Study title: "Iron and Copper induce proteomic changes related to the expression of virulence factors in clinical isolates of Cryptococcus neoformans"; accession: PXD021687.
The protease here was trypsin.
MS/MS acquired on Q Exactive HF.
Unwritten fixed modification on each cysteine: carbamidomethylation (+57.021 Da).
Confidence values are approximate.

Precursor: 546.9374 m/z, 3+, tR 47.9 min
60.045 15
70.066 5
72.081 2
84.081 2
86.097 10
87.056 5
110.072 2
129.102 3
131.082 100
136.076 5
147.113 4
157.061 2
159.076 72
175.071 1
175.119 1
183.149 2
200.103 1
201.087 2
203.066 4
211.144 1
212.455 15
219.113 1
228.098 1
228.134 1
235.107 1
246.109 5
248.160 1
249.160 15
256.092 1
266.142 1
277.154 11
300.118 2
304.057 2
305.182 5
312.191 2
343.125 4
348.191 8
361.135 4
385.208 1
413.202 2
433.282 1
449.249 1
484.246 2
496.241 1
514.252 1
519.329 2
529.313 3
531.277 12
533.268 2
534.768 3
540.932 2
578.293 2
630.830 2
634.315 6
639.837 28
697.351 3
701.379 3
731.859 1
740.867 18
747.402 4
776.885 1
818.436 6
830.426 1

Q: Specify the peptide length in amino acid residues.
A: 16 residues long.

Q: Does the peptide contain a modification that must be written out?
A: No modifications to list.

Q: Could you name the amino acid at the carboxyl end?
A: K, lysine.

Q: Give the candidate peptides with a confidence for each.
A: SASDPLTHEGLPEGTK
Confidence: 99%

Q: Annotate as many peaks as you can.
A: y1 +K = 147.113, y2 +T = 248.160, y3 +G = 305.182, y5 +PE = 531.277, y5^2 = 266.142, y7 +GL = 701.379, y8 +E = 830.426, y9^2 +H = 484.246, y10^2 +T = 534.768, y12^2 +PL = 639.837, y13^2 +D = 697.351, y14^2 +S = 740.867, b2 +SA = 159.076, b3 +S = 246.109, b4 +D = 361.135, y1-18 = 129.102, y5-17 = 514.252, y12-18^2 = 630.830, y14-18^2 = 731.859, b3-18 = 228.098, b4-18 = 343.125, a1 = 60.045, a2 = 131.082, prec-18^3 = 540.932, internal SD-28 = 175.071, internal PL-28 = 183.149, internal SD = 203.066, internal PL = 211.144, internal SDP = 300.118, internal PLT = 312.191, internal SDPL = 413.202, internal PLTH = 449.249, internal PLTHE = 578.293, immonium P = 70.066, immonium K-17 = 84.081, immonium L/I = 86.097, immonium H = 110.072
Further peaks fit a co-eluting peptide: LYALTTQER, 2+, precursor 547.80. Ions: y1 = 175.119, b2 = 277.154, b3 = 348.191, y4 = 533.268, y5 = 634.315, y6 = 747.402, y7 = 818.436